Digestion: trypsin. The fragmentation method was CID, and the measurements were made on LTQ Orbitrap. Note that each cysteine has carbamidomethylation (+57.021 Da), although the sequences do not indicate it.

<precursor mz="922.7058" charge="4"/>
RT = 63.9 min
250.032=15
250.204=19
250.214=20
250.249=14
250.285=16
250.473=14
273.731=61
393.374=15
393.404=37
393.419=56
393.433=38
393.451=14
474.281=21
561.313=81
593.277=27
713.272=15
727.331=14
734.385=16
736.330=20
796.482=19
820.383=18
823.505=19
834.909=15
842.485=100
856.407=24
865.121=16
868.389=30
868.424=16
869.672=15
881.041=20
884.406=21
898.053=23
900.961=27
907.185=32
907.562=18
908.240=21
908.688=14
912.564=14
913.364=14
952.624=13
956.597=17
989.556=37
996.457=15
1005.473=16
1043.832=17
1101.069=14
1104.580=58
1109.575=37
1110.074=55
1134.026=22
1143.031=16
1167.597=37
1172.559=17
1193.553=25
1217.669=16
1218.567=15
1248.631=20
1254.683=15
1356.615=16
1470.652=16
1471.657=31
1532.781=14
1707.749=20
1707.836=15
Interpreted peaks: 474.281 y3 +WLR, 561.313 y4 +S, 842.485 y7 +PAL, 989.556 y8 +F, 1104.580 y9 +D, 1217.669 y10 +L, 1109.575 y21²⁺, 593.277 b5, 868.389 b8 +TSS, 1193.553 b11 +PDI, 1356.615 b12 +Y, 1470.652 b13 +N, 1005.473 b19²⁺, 1101.069 y21-NH3²⁺, 996.457 b19-H2O²⁺, 1110.074 y21²⁺ iso1
Sequences that fit:
  [Carbamyl]-HNIGQTSSPDIYNPQAGSVTTATSLDFPALSWLR, 0.25